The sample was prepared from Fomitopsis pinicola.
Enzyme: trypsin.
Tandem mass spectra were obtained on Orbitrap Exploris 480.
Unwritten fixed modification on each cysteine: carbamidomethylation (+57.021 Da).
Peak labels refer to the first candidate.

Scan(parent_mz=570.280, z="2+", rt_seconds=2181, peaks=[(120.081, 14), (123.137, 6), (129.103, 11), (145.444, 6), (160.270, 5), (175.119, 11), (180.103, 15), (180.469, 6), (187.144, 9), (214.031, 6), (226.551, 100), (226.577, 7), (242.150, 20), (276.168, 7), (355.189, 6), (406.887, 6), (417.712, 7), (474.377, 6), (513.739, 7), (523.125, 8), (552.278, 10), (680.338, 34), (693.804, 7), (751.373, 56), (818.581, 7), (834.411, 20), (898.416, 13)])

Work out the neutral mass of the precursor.
1138.545 Da; that is (m/z − 1.00728) times 2.

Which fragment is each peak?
{"y(1) +R": 175.12, "y(2) +T": 276.17, "y(4) +FE": 552.28, "y(6) +GA": 680.34, "y(7) +A": 751.37, "y(8) +M(ox)": 898.42, "b(3) +GAL": 242.15, "y(8)-CH4SO": 834.41, "immonium F": 120.08}

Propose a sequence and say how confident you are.
GALM(ox)AGAFETR
ID confidence: high

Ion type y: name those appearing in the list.
y1, y2, y4, y6, y7 and y8.

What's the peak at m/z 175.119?
The ion observed at m/z 175.119 is y(1). It represents the last residue (R), charge 1+.

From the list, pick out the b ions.
b3.